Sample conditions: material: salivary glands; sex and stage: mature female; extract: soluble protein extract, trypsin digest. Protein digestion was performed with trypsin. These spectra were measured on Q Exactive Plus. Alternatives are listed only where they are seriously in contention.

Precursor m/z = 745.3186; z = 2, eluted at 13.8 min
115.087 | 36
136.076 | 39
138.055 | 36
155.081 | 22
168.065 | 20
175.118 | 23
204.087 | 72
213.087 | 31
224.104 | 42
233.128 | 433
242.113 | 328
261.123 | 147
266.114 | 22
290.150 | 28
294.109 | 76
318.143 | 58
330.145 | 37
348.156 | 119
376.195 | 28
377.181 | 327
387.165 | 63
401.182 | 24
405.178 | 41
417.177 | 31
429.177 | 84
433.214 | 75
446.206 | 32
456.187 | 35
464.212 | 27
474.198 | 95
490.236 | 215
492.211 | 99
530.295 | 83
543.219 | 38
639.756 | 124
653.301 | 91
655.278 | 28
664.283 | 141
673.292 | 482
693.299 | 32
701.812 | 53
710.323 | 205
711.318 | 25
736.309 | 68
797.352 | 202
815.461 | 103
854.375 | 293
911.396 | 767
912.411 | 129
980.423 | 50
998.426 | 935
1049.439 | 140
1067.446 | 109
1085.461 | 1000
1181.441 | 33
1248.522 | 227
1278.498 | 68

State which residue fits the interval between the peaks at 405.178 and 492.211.
Gap of 87.033 observed, consistent with residue mass 87.032 for serine (S).

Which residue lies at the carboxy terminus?
Arginine, i.e. R.

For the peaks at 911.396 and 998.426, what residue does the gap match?
Observed difference: 87.030. Matching residue: serine (S). Residue mass: 87.032.

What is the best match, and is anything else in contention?
SGPYSSGGSGYGGSGGR - 99%

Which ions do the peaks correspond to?
  175.118 y1
  376.195 y4
  433.214 y5
  490.236 y6
  653.301 y7
  710.323 y8
  797.352 y9
  854.375 y10
  911.396 y11
  998.426 y12
  1085.461 y13
  1248.522 y14
  673.292 y15^2
  242.113 b3
  405.178 b4
  492.211 b5
  693.299 y8-NH3
  980.423 y12-H2O
  1067.446 y13-H2O
  664.283 y15-H2O^2
  224.104 b3-H2O
  387.165 b4-H2O
  474.198 b5-H2O
  377.181 a4
  464.212 a5
  736.309 prec-H2O^2
  155.081 internal GP
  233.128 internal PY-CO
  261.123 internal PY
  318.143 internal GPY
  330.145 internal PYS-H2O
  348.156 internal PYS
  136.076 imm(Y)

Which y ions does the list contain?
y1, y4, y5, y6, y7, y8, y9, y10, y11, y12, y13, y14 and y15.

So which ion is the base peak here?
The ion at m/z 1085.461 is y13, corresponding to the last 13 residues (SSGGSGYGGSGGR), charge 1+.

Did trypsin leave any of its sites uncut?
No missed sites.

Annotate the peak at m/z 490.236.
Peak at m/z 490.236, assigned y6: the last 6 residues (GGSGGR), charge 1+.